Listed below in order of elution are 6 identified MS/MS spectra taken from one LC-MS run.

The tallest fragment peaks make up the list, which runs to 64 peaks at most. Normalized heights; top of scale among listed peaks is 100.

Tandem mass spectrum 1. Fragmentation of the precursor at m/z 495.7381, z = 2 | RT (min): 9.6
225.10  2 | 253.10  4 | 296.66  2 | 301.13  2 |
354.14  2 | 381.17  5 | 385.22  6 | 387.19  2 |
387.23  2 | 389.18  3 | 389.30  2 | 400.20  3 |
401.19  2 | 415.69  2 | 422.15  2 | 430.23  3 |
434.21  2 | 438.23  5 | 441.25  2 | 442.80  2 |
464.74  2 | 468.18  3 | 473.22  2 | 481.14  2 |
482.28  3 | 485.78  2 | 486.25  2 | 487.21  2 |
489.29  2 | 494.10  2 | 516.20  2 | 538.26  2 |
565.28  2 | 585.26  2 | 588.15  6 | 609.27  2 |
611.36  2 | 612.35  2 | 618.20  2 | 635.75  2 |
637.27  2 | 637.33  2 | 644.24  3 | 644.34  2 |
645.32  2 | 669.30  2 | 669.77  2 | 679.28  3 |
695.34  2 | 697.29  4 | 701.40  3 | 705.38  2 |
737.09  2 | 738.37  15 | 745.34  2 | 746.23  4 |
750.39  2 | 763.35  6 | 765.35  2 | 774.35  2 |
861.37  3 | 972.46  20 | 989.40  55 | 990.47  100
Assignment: DHTNTQFK - 90%
Precursor mass error: +5.0 ppm | Intensity explained: 42% | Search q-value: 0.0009 | Order taken from the database: T5-Q6, F7-K8
Annotated peaks:
225.10  2 = a2 | 253.10  4 = b2 | 296.66  2 = n/a | 301.13  2 = n/a |
354.14  2 = b3 | 381.17  5 = n/a | 385.22  6 = n/a | 387.19  2 = n/a |
387.23  2 = n/a | 389.18  3 = n/a | 389.30  2 = n/a | 400.20  3 = n/a |
401.19  2 = n/a | 415.69  2 = n/a | 422.15  2 = n/a | 430.23  3 = n/a |
434.21  2 = n/a | 438.23  5 = y7++ | 441.25  2 = n/a | 442.80  2 = n/a |
464.74  2 = n/a | 468.18  3 = b4 | 473.22  2 = n/a | 481.14  2 = n/a |
482.28  3 = n/a | 485.78  2 = n/a | 486.25  2 = n/a | 487.21  2 = n/a |
489.29  2 = n/a | 494.10  2 = n/a | 516.20  2 = n/a | 538.26  2 = n/a |
565.28  2 = n/a | 585.26  2 = n/a | 588.15  6 = n/a | 609.27  2 = n/a |
611.36  2 = n/a | 612.35  2 = n/a | 618.20  2 = n/a | 635.75  2 = n/a |
637.27  2 = n/a | 637.33  2 = y5 | 644.24  3 = n/a | 644.34  2 = n/a |
645.32  2 = n/a | 669.30  2 = a6 | 669.77  2 = n/a | 679.28  3 = b6-H2O |
695.34  2 = n/a | 697.29  4 = b6 | 701.40  3 = n/a | 705.38  2 = n/a |
737.09  2 = n/a | 738.37  15 = y6 | 745.34  2 = n/a | 746.23  4 = n/a |
750.39  2 = n/a | 763.35  6 = n/a | 765.35  2 = n/a | 774.35  2 = n/a |
861.37  3 = n/a | 972.46  20 = n/a | 989.40  55 = n/a | 990.47  100 = prec

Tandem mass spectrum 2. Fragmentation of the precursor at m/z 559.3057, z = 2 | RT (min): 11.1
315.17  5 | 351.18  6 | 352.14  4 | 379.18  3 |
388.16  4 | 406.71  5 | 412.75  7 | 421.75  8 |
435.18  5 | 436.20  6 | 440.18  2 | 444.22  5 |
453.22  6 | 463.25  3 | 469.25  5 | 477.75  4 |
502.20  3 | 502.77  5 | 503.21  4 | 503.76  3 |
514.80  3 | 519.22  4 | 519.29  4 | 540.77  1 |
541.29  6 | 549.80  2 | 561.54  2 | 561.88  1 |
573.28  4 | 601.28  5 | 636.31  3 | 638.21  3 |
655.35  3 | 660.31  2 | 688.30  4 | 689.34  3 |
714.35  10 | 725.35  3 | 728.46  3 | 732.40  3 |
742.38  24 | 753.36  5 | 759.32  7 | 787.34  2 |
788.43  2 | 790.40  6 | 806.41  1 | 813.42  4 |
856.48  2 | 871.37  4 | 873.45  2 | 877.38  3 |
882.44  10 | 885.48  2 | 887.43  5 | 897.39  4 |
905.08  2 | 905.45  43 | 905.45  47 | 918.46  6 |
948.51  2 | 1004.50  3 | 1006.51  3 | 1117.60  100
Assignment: LVYSHNVSAK - 99%
Precursor mass error: +3.7 ppm | Intensity explained: 52% | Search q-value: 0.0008 | Protein's organism: Chlamydomonas reinhardtii | Order taken from the database: H5-N6, S8-K10
Annotated peaks:
315.17  5 = n/a | 351.18  6 = n/a | 352.14  4 = n/a | 379.18  3 = n/a |
388.16  4 = int(YSH) | 406.71  5 = n/a | 412.75  7 = n/a | 421.75  8 = n/a |
435.18  5 = n/a | 436.20  6 = n/a | 440.18  2 = n/a | 444.22  5 = y8-H2O++ |
453.22  6 = y8++ | 463.25  3 = b4 | 469.25  5 = n/a | 477.75  4 = b9-NH3++ |
502.20  3 = int(YSHN) | 502.77  5 = y9++ | 503.21  4 = n/a | 503.76  3 = n/a |
514.80  3 = n/a | 519.22  4 = n/a | 519.29  4 = n/a | 540.77  1 = n/a |
541.29  6 = n/a | 549.80  2 = n/a | 561.54  2 = n/a | 561.88  1 = n/a |
573.28  4 = n/a | 601.28  5 = n/a | 636.31  3 = n/a | 638.21  3 = n/a |
655.35  3 = y6 | 660.31  2 = n/a | 688.30  4 = n/a | 689.34  3 = n/a |
714.35  10 = b6 | 725.35  3 = y7-NH3 | 728.46  3 = n/a | 732.40  3 = n/a |
742.38  24 = y7 | 753.36  5 = n/a | 759.32  7 = n/a | 787.34  2 = n/a |
788.43  2 = n/a | 790.40  6 = n/a | 806.41  1 = n/a | 813.42  4 = b7 |
856.48  2 = n/a | 871.37  4 = n/a | 873.45  2 = n/a | 877.38  3 = n/a |
882.44  10 = b8-H2O | 885.48  2 = n/a | 887.43  5 = y8-H2O | 897.39  4 = n/a |
905.08  2 = n/a | 905.45  43 = y8 | 905.45  47 = n/a | 918.46  6 = n/a |
948.51  2 = n/a | 1004.50  3 = y9 | 1006.51  3 = n/a | 1117.60  100 = prec

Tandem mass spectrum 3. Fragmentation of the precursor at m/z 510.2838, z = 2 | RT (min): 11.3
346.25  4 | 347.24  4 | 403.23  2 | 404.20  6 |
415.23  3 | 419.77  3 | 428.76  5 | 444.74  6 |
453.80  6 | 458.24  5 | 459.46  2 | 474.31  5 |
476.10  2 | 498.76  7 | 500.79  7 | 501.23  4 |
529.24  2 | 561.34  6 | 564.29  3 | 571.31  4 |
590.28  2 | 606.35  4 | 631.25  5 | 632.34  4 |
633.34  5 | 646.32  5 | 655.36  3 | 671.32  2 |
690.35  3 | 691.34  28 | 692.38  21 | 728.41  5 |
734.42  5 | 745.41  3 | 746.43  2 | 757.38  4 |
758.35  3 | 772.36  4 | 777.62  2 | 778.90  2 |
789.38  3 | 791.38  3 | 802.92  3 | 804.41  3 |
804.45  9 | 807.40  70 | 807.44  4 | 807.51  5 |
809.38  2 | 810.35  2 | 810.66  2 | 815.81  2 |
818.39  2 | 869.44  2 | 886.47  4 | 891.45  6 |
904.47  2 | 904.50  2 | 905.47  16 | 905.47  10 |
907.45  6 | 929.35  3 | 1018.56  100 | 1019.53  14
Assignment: LVDMSQAKK - 99%
Precursor mass error: +4.8 ppm | Intensity explained: 25% | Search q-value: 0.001 | Protein's organism: Chlamydomonas reinhardtii | Order taken from the database: L1-V2, A7-K9
Annotated peaks:
346.25  4 = y3 | 347.24  4 = n/a | 403.23  2 = n/a | 404.20  6 = y7++ |
415.23  3 = n/a | 419.77  3 = n/a | 428.76  5 = n/a | 444.74  6 = y8-H2O++ |
453.80  6 = n/a | 458.24  5 = n/a | 459.46  2 = n/a | 474.31  5 = y4 |
476.10  2 = n/a | 498.76  7 = n/a | 500.79  7 = n/a | 501.23  4 = n/a |
529.24  2 = n/a | 561.34  6 = y5 | 564.29  3 = n/a | 571.31  4 = n/a |
590.28  2 = n/a | 606.35  4 = n/a | 631.25  5 = n/a | 632.34  4 = n/a |
633.34  5 = n/a | 646.32  5 = n/a | 655.36  3 = n/a | 671.32  2 = n/a |
690.35  3 = n/a | 691.34  28 = n/a | 692.38  21 = y6 | 728.41  5 = n/a |
734.42  5 = n/a | 745.41  3 = n/a | 746.43  2 = n/a | 757.38  4 = n/a |
758.35  3 = n/a | 772.36  4 = n/a | 777.62  2 = n/a | 778.90  2 = n/a |
789.38  3 = y7-H2O | 791.38  3 = n/a | 802.92  3 = n/a | 804.41  3 = n/a |
804.45  9 = n/a | 807.40  70 = y7 | 807.44  4 = n/a | 807.51  5 = n/a |
809.38  2 = n/a | 810.35  2 = n/a | 810.66  2 = n/a | 815.81  2 = n/a |
818.39  2 = n/a | 869.44  2 = n/a | 886.47  4 = n/a | 891.45  6 = n/a |
904.47  2 = n/a | 904.50  2 = n/a | 905.47  16 = n/a | 905.47  10 = n/a |
907.45  6 = n/a | 929.35  3 = n/a | 1018.56  100 = n/a | 1019.53  14 = n/a

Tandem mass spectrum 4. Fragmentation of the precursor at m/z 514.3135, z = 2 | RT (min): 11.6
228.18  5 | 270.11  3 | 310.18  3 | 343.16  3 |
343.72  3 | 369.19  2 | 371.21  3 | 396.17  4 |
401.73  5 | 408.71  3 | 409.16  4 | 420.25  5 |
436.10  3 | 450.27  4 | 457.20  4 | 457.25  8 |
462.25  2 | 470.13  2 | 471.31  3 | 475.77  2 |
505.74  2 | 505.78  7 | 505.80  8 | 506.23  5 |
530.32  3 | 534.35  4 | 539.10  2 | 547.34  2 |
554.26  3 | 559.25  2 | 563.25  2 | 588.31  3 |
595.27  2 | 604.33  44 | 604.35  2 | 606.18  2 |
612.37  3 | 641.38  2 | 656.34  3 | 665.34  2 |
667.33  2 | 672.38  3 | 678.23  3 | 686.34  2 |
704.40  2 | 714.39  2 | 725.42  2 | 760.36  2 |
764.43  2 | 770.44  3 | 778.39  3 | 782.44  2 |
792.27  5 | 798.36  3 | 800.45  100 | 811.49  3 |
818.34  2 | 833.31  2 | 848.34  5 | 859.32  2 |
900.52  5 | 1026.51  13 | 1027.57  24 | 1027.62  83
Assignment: KVPVPSTTAK - 85%
Precursor mass error: +5.0 ppm | Intensity explained: 55% | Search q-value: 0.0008 | Protein's organism: Chlamydomonas reinhardtii | Order taken from the database: P3-V4, P5-S6, T7-K10
Annotated peaks:
228.18  5 = b2 | 270.11  3 = n/a | 310.18  3 = n/a | 343.16  3 = n/a |
343.72  3 = n/a | 369.19  2 = n/a | 371.21  3 = n/a | 396.17  4 = n/a |
401.73  5 = n/a | 408.71  3 = n/a | 409.16  4 = n/a | 420.25  5 = y4 |
436.10  3 = n/a | 450.27  4 = y9++ | 457.20  4 = n/a | 457.25  8 = n/a |
462.25  2 = n/a | 470.13  2 = n/a | 471.31  3 = n/a | 475.77  2 = n/a |
505.74  2 = n/a | 505.78  7 = n/a | 505.80  8 = prec-NH3++ | 506.23  5 = n/a |
530.32  3 = n/a | 534.35  4 = n/a | 539.10  2 = n/a | 547.34  2 = n/a |
554.26  3 = n/a | 559.25  2 = n/a | 563.25  2 = n/a | 588.31  3 = n/a |
595.27  2 = n/a | 604.33  44 = y6 | 604.35  2 = n/a | 606.18  2 = n/a |
612.37  3 = n/a | 641.38  2 = n/a | 656.34  3 = n/a | 665.34  2 = n/a |
667.33  2 = n/a | 672.38  3 = n/a | 678.23  3 = n/a | 686.34  2 = n/a |
704.40  2 = n/a | 714.39  2 = n/a | 725.42  2 = n/a | 760.36  2 = n/a |
764.43  2 = n/a | 770.44  3 = n/a | 778.39  3 = n/a | 782.44  2 = y8-H2O |
792.27  5 = n/a | 798.36  3 = n/a | 800.45  100 = y8 | 811.49  3 = n/a |
818.34  2 = n/a | 833.31  2 = n/a | 848.34  5 = n/a | 859.32  2 = n/a |
900.52  5 = n/a | 1026.51  13 = n/a | 1027.57  24 = n/a | 1027.62  83 = prec

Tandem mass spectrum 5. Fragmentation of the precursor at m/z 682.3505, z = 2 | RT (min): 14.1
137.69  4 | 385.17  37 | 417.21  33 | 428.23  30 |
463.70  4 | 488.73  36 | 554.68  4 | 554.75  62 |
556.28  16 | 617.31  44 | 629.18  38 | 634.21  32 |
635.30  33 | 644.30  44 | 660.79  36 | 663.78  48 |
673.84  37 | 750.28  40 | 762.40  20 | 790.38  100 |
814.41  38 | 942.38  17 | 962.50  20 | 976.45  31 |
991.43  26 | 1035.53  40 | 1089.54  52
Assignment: RAAEQYAADLQK - 90%
Precursor mass error: -2.0 ppm | Intensity explained: 33% | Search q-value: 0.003 | Protein's organism: Chlamydomonas reinhardtii | Order taken from the database: R1-E4, Y6-A7, A8-D9, Q11-K12
Annotated peaks:
137.69  4 = n/a | 385.17  37 = n/a | 417.21  33 = n/a | 428.23  30 = b4 |
463.70  4 = n/a | 488.73  36 = b9++ | 554.68  4 = n/a | 554.75  62 = n/a |
556.28  16 = b5 | 617.31  44 = n/a | 629.18  38 = n/a | 634.21  32 = n/a |
635.30  33 = n/a | 644.30  44 = n/a | 660.79  36 = n/a | 663.78  48 = n/a |
673.84  37 = prec-NH3++ | 750.28  40 = n/a | 762.40  20 = n/a | 790.38  100 = b7 |
814.41  38 = n/a | 942.38  17 = n/a | 962.50  20 = n/a | 976.45  31 = b9 |
991.43  26 = n/a | 1035.53  40 = n/a | 1089.54  52 = b10

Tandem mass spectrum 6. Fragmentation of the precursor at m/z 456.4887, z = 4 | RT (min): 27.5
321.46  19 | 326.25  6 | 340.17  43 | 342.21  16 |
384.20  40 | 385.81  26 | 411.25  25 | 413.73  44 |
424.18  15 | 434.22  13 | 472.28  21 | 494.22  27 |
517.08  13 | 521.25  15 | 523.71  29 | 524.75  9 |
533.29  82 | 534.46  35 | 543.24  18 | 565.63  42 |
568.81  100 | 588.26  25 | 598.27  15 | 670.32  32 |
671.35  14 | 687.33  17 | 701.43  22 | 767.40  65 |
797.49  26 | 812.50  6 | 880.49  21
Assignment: ENSKEVAANLPHVMQR - 90%
Precursor mass error: +5.5 ppm | Intensity explained: 45% | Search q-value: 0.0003 | Protein's organism: Chlamydomonas reinhardtii | Order taken from the database: E1-E5, A7-N9, P11-H12, M14-R16
Annotated peaks:
321.46  19 = n/a | 326.25  6 = n/a | 340.17  43 = n/a | 342.21  16 = n/a |
384.20  40 = y6++ | 385.81  26 = n/a | 411.25  25 = n/a | 413.73  44 = n/a |
424.18  15 = n/a | 434.22  13 = y3 | 472.28  21 = n/a | 494.22  27 = n/a |
517.08  13 = n/a | 521.25  15 = n/a | 523.71  29 = n/a | 524.75  9 = n/a |
533.29  82 = y4 | 534.46  35 = n/a | 543.24  18 = n/a | 565.63  42 = n/a |
568.81  100 = y10++ | 588.26  25 = b5 | 598.27  15 = n/a | 670.32  32 = b6-NH3 |
671.35  14 = n/a | 687.33  17 = b6 | 701.43  22 = n/a | 767.40  65 = y6 |
797.49  26 = n/a | 812.50  6 = n/a | 880.49  21 = y7

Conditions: The sample was sourced from Chlamydomonas reinhardtii. Recorded for this sample: material: purified mitochondria; extract: immunoprecipitation eluate. The protein sample was treated with trypsin for digestion. The peptides were measured on Q Exactive.